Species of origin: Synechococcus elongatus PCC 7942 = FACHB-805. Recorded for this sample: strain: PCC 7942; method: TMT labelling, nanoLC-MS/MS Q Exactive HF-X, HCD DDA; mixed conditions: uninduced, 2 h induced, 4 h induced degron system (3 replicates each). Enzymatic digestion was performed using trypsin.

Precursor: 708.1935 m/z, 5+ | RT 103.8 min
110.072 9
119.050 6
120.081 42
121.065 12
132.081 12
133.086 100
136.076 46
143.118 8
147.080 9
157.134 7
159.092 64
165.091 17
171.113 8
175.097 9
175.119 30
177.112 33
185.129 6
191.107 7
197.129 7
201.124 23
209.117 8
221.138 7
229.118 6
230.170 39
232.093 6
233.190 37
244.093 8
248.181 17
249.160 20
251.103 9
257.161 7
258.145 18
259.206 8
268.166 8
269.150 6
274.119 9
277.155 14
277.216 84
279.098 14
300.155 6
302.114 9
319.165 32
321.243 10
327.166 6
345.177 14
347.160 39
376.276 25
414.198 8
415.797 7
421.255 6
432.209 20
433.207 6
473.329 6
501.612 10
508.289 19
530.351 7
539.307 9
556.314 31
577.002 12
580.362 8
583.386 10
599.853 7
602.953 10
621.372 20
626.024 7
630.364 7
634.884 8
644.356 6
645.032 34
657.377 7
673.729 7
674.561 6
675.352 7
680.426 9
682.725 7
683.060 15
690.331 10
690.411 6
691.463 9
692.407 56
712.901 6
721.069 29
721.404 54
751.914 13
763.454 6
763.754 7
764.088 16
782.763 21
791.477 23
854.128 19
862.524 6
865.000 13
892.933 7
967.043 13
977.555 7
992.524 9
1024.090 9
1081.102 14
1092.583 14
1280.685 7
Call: (+229.16)-ALTDK(+229.16)DREDLIFGLDQGVDWVALSFVR
Estimated probability: 99%
Elemental formula: C155[13C]8H256N38[15N]2O47 | Monoisotopic mass: 3535.9081 Da | Share of listed intensity explained: 40% | Backbone bonds with an ion: 18 of 26 | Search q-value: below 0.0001 | Protein's organism: Synechococcus elongatus | Observed mass: 3535.931 Da
Explained peaks: 120.081 is imm F; 159.092 is imm W; 175.119 is y1; 230.170 is intact tag; 257.161 is y2-17; 414.198 is int GLDQ; 421.255 is y3; 433.207 is int FGLD; 501.612 is b9(3+); 508.289 is y4; 539.307 is b10(3+); 577.002 is b11(3+); 621.372 is y5; 626.024 is b12(3+); 630.364 is b4; 645.032 is b13(3+); 682.725 is b14(3+); 683.060 is b14(3+) M+1; 692.407 is y6; 721.069 is b15(3+); 721.404 is b15(3+) M+1; 751.914 is b9(2+); 763.754 is b16(3+); 764.088 is b16(3+) M+1; 782.763 is b17(3+); 791.477 is y7; 854.128 is b19(3+); 865.000 is b11(2+); 967.043 is b13(2+); 977.555 is y8; 1081.102 is b15(2+); 1092.583 is y9; 1280.685 is b19(2+)